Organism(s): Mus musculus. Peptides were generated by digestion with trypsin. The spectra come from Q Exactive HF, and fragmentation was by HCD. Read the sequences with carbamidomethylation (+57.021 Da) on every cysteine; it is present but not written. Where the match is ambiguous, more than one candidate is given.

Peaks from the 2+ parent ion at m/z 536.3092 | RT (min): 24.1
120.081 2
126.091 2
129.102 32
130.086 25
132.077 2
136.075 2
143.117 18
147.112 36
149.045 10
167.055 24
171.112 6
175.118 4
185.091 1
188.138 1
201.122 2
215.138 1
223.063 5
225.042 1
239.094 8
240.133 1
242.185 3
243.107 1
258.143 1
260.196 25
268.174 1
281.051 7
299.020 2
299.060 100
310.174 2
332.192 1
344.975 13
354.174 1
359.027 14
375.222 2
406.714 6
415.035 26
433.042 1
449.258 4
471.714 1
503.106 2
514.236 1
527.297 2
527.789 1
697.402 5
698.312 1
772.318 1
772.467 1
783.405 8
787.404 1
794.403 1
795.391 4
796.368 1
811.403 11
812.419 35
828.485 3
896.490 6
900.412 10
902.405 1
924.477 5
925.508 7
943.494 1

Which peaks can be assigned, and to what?
147.112 -> y1, 812.419 -> b7, 129.102 -> y1-H2O, 260.196 -> y2, 130.086 -> y1-NH3, 925.508 -> b8, 406.714 -> b7 2+, 697.402 -> b6, 449.258 -> y8-H2O 2+, 795.391 -> b7-NH3, 242.185 -> y2-H2O, 375.222 -> y3, 527.297 -> parent-H2O 2+, 268.174 -> b2-NH3, 794.403 -> b7-H2O, 527.789 -> parent-NH3 2+

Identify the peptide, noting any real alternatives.
1. RKPSLDDLK | probable

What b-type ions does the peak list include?
b6, b7 and b8.

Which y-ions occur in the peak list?
y1, y2 and y3.